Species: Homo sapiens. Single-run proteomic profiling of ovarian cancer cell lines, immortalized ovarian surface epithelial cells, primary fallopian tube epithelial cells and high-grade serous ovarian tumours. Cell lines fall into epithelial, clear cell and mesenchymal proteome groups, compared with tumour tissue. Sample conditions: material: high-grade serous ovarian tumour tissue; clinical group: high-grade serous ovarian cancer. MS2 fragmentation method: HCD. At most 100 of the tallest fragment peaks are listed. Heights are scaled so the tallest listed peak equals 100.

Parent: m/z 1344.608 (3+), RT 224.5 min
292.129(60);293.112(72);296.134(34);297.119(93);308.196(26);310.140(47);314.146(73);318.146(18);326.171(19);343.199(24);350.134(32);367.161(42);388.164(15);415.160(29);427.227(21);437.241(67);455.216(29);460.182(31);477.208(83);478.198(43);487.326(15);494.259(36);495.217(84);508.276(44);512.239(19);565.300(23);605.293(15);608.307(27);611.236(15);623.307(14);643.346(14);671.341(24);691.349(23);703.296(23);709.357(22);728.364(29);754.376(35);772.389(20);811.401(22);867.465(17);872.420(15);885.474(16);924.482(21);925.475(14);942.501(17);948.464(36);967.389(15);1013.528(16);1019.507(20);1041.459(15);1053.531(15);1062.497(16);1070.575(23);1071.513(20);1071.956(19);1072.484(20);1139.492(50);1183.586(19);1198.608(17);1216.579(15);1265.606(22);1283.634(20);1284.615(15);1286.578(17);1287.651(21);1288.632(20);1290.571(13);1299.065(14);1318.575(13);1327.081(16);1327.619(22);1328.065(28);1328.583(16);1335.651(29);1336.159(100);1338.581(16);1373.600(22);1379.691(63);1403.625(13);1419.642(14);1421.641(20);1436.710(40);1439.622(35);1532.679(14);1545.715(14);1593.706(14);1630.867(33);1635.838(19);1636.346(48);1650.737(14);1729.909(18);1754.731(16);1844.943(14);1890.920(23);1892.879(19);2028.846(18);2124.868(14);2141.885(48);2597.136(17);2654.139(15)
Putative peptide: YSTGSDSASFPHTTPSMC[Carbamidomethyl]LNPDLEGPPLEAYTIQGQY
Posterior probability: 90%
Runners-up: none found
Modifications: carbamidomethylation on C18 | Theoretical neutral mass: 4030.7877 Da | Matched intensity: 46% | Bonds covered: 14 of 36 | Taxon: Homo sapiens | Neutral mass: 4030.802 Da
Fragment annotation: 310.140 -> y2; 367.161 -> y3; 495.217 -> y4; 608.307 -> y5; 709.357 -> y6; 872.420 -> y7; 1072.484 -> y9; 1379.691 -> y12; 1436.710 -> y13; 1890.920 -> y17; 611.236 -> b6; 1338.581 -> b13; 1439.622 -> b14; 1754.731 -> b17; 2141.885 -> b20; 1327.081 -> b25^2+; 292.129 -> y2-H2O; 293.112 -> y2-NH3; 350.134 -> y3-NH3; 477.208 -> y4-H2O; 691.349 -> y6-H2O; 1265.606 -> y11-NH3; 478.198 -> b5-H2O; 2124.868 -> b20-NH3; 1318.575 -> b25-NH3^2+; 308.196 -> internal PPL; 314.146 -> internal QGQ; 326.171 -> internal PDL; 343.199 -> internal TIQ; 388.164 -> internal C[Carbamidomethyl]LN; 437.241 -> internal PPLE; 455.216 -> internal PDLE; 508.276 -> internal PPLEA; 512.239 -> internal PDLEG; 671.341 -> internal PPLEAY; 703.296 -> internal PSMC[Carbamidomethyl]LN